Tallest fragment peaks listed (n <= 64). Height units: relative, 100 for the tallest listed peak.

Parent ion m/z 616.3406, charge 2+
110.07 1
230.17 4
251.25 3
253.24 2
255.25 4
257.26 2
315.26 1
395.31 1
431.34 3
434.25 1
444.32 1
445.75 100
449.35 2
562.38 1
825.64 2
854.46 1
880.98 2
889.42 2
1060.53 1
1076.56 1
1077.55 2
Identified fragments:
110.07: Imm-H
230.17: intact tag
315.26: a_1
889.42: y_7
Top candidate: (+229.16)-IHTFNQSR [0.60]

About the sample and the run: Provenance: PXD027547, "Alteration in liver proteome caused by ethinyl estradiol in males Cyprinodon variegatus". organism=Cyprinodon variegatus. The sample: run type: fraction series; material: liver; sex: male; TMT mix: 5 ethinyl estradiol 100 ng/L pools and 5 solvent control (DMSO) pools; time: 7 days exposure. Enzymatic digestion was performed using trypsin. Acquisition instrument: LTQ Orbitrap Elite.